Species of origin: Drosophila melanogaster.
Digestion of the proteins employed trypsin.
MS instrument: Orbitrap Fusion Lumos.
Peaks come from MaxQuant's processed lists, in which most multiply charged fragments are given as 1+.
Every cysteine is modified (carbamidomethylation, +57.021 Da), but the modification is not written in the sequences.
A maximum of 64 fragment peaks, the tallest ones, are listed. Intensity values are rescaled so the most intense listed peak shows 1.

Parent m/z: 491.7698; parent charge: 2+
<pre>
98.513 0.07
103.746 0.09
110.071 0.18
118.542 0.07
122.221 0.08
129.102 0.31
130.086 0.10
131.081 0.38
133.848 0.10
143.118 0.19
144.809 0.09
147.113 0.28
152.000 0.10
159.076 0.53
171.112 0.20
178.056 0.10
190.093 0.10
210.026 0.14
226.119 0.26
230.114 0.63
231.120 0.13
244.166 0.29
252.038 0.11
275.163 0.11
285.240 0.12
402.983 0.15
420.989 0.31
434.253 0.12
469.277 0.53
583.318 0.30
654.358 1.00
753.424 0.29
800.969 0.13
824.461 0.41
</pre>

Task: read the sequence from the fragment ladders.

Given a precursor m/z of 491.7698 and a charge of 2+, the neutral mass equals 981.525 Da.

The y-ion series, read from the C-terminus, with a start of 19.018 (water plus a proton):
y1 147.113: +128.095 = K
y2 244.166: +97.053 = P
y4 469.277: +225.111 = possibly P + Q (order not shown)
y5 583.318: +114.041 = N
y6 654.358: +71.040 = A
y7 753.424: +99.066 = V
y8 824.461: +71.037 = A
Step from the final y ion to the whole peptide (MH+): 158.07 = possibly A + S, or G + T (order not shown)

b ions in order from the N-terminus, measured from a proton (1.007):
b2 159.076: +158.069 = possibly A + S, or G + T (order not shown)
b3 230.114: +71.038 = A

That gives <gap 158.069>AVAN<gap 225.111>PK; these steps do not settle the rest.

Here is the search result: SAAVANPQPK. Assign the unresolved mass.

The gap of 158.069 is SA, calculated 158.069.
The gap of 225.111 is PQ, calculated 225.111.
The whole peptide comes to 981.524 Da, against 981.525 measured.

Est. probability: 99%
Ion assignments:
m/z 129.10: y1-H2O
m/z 130.09: y1-NH3
m/z 131.08: a2
m/z 143.12: internal AV-CO
m/z 147.11: y1
m/z 159.08: b2
m/z 171.11: internal AV
m/z 226.12: internal PQ
m/z 230.11: b3
m/z 244.17: y2
m/z 469.28: y4
m/z 583.32: y5
m/z 654.36: y6
m/z 753.42: y7
m/z 824.46: y8